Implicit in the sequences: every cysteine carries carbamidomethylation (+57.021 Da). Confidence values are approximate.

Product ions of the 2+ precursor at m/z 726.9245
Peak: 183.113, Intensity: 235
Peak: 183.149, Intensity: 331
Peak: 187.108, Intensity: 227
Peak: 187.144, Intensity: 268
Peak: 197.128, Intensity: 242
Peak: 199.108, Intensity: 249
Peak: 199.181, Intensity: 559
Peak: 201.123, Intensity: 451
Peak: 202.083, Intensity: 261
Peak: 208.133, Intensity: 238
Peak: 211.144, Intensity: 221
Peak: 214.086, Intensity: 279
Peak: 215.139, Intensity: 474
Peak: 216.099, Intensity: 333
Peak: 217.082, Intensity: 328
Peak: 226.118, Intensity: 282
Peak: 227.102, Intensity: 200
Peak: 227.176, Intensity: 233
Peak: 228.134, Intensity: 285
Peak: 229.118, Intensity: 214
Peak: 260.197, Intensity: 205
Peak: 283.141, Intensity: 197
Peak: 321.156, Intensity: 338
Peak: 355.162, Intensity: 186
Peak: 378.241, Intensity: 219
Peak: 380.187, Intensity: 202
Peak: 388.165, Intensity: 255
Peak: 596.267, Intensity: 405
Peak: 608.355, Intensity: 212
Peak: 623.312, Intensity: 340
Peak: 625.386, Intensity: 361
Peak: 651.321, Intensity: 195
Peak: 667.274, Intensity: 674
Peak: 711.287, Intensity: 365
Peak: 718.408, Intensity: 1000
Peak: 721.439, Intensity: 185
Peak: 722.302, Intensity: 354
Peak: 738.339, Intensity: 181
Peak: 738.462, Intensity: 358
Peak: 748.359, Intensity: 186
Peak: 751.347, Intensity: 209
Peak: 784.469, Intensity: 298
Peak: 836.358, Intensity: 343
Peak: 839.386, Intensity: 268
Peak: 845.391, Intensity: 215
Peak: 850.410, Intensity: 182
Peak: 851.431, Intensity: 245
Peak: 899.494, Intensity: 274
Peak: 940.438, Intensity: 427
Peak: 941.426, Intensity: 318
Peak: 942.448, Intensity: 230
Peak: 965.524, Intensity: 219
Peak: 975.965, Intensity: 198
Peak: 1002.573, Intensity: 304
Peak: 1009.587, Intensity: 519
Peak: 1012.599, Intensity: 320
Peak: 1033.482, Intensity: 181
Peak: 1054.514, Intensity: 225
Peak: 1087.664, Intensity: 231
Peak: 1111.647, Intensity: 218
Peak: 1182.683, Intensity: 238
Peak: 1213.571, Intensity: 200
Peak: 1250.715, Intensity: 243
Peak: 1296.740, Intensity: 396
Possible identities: {"RNAVLAIYTIYR": "confident"}
Modifications: none
Chemical formula: C67H109N19O17
Matched intensity: 22%
Backbone bonds with an ion: 8 of 11
Source protein: Coatomer subunit beta (COPB1, P53618)
Protein positions: 153-164
What each peak is: 321.16 y2-NH3 | 608.36 b6-NH3 | 625.39 b6 | 718.41 prec-NH3²⁺ | 721.44 b7-NH3 | 738.46 b7 | 899.49 y7 | 1002.57 b9 | 1012.60 y8 | 1111.65 y9 | 1182.68 y10 | 1296.74 y11

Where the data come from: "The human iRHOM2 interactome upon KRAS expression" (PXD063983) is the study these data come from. Source organism: Homo sapiens. Recorded for this sample: material: cells (anti-HA immunoprecipitate); genotype: HA-iRhom2 wild type; treatment: GFP control; medium: DMEM high glucose with 10% FBS; extract: anti-HA pull-down, on-bead tryptic digest. The proteins were cleaved with trypsin. MS/MS on Q Exactive, fragmentation by HCD.